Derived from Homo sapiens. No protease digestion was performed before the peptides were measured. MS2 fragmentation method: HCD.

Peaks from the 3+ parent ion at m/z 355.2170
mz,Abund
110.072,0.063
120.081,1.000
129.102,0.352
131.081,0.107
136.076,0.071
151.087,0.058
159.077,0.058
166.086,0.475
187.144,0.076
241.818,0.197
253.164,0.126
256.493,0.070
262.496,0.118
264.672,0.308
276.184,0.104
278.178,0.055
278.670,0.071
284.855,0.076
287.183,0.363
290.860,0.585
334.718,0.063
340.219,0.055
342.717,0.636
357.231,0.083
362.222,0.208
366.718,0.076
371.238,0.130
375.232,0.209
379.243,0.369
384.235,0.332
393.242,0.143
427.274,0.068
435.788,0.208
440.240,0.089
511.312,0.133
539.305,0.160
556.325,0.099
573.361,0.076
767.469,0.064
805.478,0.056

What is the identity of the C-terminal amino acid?
Phenylalanine, F.

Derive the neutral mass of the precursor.
1062.629 Da [(m/z − 1.00728) × 3].

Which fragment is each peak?
120.081,imm. F
342.717,b6++
166.086,y1+
384.235,b7-H2O++
539.305,b5-NH3+
393.242,b7++
440.240,b4-NH3+
278.670,b5++
767.469,b7-H2O+

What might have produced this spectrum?
RRSGVKTLF 0.99